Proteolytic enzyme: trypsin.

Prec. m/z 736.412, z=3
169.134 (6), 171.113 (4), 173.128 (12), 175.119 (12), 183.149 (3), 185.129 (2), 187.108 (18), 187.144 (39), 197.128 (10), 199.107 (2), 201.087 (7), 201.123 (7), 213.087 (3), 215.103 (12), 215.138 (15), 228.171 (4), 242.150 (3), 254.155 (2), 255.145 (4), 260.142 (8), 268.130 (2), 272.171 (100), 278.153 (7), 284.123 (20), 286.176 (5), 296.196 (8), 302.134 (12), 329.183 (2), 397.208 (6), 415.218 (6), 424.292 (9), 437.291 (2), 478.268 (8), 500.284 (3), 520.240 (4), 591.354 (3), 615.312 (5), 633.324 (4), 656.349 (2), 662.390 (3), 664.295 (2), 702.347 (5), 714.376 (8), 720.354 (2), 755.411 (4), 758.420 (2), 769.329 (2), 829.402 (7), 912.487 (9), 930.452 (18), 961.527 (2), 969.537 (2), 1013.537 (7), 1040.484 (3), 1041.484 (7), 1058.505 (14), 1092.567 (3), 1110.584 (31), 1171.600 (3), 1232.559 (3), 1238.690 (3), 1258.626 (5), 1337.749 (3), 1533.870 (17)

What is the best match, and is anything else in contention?
  TLAEMKPVVKPTSYAISLMK, probability 0.99

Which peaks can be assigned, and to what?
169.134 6 n/a
171.113 4 n/a
173.128 12 n/a
175.119 12 n/a
183.149 3 n/a
185.129 2 n/a
187.108 18 n/a
187.144 39 a2+
197.128 10 b2-H2O+
199.107 2 n/a
201.087 7 n/a
201.123 7 n/a
213.087 3 n/a
215.103 12 n/a
215.138 15 b2+
228.171 4 n/a
242.150 3 n/a
254.155 2 n/a
255.145 4 n/a
260.142 8 y2-H2O+
268.130 2 n/a
272.171 100 n/a
278.153 7 y2+
284.123 20 n/a
286.176 5 b3+
296.196 8 internal PVV
302.134 12 n/a
329.183 2 n/a
397.208 6 b4-H2O+
415.218 6 b4+
424.292 9 internal KPVV
437.291 2 n/a
478.268 8 y4+
500.284 3 n/a
520.240 4 internal PTSYA
591.354 3 y5+
615.312 5 n/a
633.324 4 internal PTSYAI
656.349 2 b6-H2O+
662.390 3 y6+
664.295 2 n/a
702.347 5 n/a
714.376 8 n/a
720.354 2 n/a
755.411 4 n/a
758.420 2 n/a
769.329 2 n/a
829.402 7 n/a
912.487 9 y8+
930.452 18 n/a
961.527 2 y17++
969.537 2 b9+
1013.537 7 y9+
1040.484 3 n/a
1041.484 7 n/a
1058.505 14 n/a
1092.567 3 y10-H2O+
1110.584 31 y10+
1171.600 3 n/a
1232.559 3 n/a
1238.690 3 y11+
1258.626 5 n/a
1337.749 3 y12+
1533.870 17 y14+
Looks chimeric with: DVSIQTDVDLDPR (2+, m/z 736.87): y1+ 175.119, b2+ 215.103, y2+ 272.171, b3+ 302.134, y4+ 500.284, y5+ 615.312, y6+ 714.376, y7+ 829.402, y8+ 930.452, y9+ 1058.505, y10+ 1171.600, y11+ 1258.626